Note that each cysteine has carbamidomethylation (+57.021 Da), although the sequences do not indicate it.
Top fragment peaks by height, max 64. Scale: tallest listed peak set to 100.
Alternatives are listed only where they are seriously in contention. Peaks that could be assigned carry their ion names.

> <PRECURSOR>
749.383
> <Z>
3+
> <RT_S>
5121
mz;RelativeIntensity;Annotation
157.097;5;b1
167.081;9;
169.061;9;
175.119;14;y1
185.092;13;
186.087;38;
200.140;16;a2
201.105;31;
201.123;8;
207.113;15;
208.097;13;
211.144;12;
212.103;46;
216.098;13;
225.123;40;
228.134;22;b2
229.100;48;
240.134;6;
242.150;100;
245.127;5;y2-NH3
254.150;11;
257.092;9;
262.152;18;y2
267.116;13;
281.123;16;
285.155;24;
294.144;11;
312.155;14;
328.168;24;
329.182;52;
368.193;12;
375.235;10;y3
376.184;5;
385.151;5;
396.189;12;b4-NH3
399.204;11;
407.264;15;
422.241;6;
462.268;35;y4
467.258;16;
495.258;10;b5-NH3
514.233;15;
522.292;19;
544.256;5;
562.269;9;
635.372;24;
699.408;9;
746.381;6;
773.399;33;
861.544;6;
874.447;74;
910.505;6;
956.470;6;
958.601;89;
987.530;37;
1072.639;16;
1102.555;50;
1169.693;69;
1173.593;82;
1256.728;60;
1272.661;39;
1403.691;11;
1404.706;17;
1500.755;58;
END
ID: (carb)-IAQGVPTGVNFENIDSVSLSR, probability 35%

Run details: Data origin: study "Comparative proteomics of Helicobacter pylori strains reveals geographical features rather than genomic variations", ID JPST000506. Cleavage enzyme: trypsin.